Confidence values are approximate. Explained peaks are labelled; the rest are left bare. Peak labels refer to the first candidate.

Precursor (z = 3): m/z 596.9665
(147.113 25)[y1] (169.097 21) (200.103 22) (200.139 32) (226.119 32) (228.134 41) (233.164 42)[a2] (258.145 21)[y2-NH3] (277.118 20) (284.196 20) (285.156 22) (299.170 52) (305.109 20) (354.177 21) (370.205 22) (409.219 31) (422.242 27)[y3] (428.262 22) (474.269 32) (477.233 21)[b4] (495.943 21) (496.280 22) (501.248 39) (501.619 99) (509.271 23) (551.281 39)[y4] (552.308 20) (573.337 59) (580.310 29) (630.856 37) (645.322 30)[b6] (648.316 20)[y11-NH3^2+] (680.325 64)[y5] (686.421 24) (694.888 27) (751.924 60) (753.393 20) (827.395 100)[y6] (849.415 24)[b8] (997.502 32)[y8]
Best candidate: LFDTPAFGLFEEFQK
Probability: 99%
Intensity explained: 33%
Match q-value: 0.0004
Species: Psylliodes chrysocephalus
Neutral mass: 1787.878 Da
Stretches of unproven order: L1-T4, P5-A6, F13-Q14

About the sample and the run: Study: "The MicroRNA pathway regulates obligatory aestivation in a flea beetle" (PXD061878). This one is from Psylliodes chrysocephalus. Sample details: material: whole body, adult females (pool of 4). The protease here was trypsin. Precursors were fragmented using HCD; instrument: Q Exactive.